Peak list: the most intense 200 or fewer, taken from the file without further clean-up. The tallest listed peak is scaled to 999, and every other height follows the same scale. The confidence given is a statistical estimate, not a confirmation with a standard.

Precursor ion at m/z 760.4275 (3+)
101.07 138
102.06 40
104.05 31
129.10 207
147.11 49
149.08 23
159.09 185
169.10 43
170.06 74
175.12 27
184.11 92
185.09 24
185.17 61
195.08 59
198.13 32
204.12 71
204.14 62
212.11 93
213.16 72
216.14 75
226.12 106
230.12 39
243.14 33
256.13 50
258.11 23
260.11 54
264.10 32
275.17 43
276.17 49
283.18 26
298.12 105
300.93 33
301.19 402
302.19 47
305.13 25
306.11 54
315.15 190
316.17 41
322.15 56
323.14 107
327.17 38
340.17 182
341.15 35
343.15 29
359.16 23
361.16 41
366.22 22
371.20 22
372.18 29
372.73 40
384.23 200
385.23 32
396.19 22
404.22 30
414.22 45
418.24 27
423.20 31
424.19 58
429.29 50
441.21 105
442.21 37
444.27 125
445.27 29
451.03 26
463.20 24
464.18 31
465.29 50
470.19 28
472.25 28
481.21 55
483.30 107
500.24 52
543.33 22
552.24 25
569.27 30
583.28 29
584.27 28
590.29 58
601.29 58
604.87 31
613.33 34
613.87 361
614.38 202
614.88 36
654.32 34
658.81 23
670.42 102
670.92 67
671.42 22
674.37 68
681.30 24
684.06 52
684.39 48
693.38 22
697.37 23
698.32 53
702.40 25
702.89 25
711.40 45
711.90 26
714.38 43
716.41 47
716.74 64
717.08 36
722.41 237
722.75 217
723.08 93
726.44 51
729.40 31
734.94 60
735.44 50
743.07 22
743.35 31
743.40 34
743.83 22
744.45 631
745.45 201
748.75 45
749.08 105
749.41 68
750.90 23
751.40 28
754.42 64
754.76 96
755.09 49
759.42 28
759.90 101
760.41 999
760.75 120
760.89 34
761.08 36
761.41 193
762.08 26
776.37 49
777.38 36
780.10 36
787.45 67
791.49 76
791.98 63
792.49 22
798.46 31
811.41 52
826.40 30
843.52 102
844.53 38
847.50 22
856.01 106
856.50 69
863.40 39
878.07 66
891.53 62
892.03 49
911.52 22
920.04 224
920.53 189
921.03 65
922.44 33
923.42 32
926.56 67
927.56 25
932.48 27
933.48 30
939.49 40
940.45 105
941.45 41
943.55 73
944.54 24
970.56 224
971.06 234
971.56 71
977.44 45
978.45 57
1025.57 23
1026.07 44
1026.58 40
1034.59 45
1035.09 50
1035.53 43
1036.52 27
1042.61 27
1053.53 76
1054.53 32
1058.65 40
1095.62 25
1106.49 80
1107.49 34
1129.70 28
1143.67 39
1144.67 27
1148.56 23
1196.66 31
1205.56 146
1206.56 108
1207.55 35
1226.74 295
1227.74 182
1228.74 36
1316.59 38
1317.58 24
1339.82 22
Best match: NPQTGAEIEIPASKVPAFKPGK, probability 0.99
Mods: none
Molecular formula: C103H167N27O31
Theoretical neutral mass: 2278.2321 Da
Error: +12.5 ppm
Share of listed intensity explained: 60%
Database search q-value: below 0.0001
Species: Leuconostoc gelidum
Precursor neutral mass: 2278.261 Da
Stretches of unproven order: S13-K14, P16-F18
Fragment assignments:
mz,ion
147.11,y1
204.14,y2
301.19,y3
429.29,y4
744.45,y7
372.73,y7 2+
843.52,y8
1058.65,y10
1129.70,y11
1226.74,y12
613.87,y12 2+
1339.82,y13
670.42,y13 2+
734.94,y14 2+
791.49,y15 2+
856.01,y16 2+
891.53,y17 2+
920.04,y18 2+
970.56,y19 2+
1034.59,y20 2+
722.41,y21 3+
212.11,b2
340.17,b3
441.21,b4
569.27,b6
698.32,b7
811.41,b8
940.45,b9
1053.53,b10
129.10,y1-H2O
283.18,y3-H2O
604.87,y12-H2O 2+
847.50,y16-NH3 2+
911.52,y18-NH3 2+
1025.57,y20-H2O 2+
1026.07,y20-NH3 2+
195.08,b2-NH3
322.15,b3-H2O
323.14,b3-NH3
423.20,b4-H2O
424.19,b4-NH3
481.21,b5-NH3
552.24,b6-NH3
922.44,b9-H2O
923.42,b9-NH3
1035.53,b10-H2O
1036.52,b10-NH3
184.11,a2
754.42,precursor-H2O 3+
169.10,internal PA
198.13,internal PQ-CO
216.14,internal SK
226.12,internal PQ
230.12,internal QT
243.14,internal EI
256.13,internal PAS
258.11,internal GAE
276.17,internal FK
316.17,internal PAF
327.17,internal PQT
359.16,internal TGAE
371.20,internal GAEI
372.18,internal EIE
384.23,internal PASK
444.27,internal PAFK
483.30,internal PASKV
584.27,internal PQTGAE
101.07,Q immonium
102.06,E immonium
302.19,y3 iso1
385.23,internal PASK iso1
442.21,b4 iso1
445.27,internal PAFK iso1
614.38,y12 2+ iso1
614.88,y12 2+ iso2
670.92,y13 2+ iso1
671.42,y13 2+ iso2
722.75,y21 3+ iso1
723.08,y21 3+ iso2
735.44,y14 2+ iso1
745.45,y7 iso1
754.76,precursor-H2O 3+ iso1
755.09,precursor-H2O 3+ iso2
791.98,y15 2+ iso1
792.49,y15 2+ iso2
844.53,y8 iso1
856.50,y16 2+ iso1
892.03,y17 2+ iso1
920.53,y18 2+ iso1
921.03,y18 2+ iso2
941.45,b9 iso1
971.06,y19 2+ iso1
971.56,y19 2+ iso2
1026.58,y20-NH3 2+ iso1
1035.09,y20 2+ iso1
1054.53,b10 iso1
1227.74,y12 iso1
1228.74,y12 iso2
Probably co-isolated: WQVENSWGEEAGK/2 at m/z 760.35, with y3 275.17, b2 315.15, y4 404.22, b3 414.22, y6 590.29, y7 776.37, y8 863.40, y9 977.44, y10 1106.49, y11 1205.56

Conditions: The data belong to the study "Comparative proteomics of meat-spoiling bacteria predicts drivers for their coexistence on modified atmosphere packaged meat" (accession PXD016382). Sample details: material: bacterial cells; medium: meat simulation medium; time: exponential growth phase. Proteins were proteolysed with trypsin. Recorded with HCD fragmentation (instrument: Q Exactive HF-X).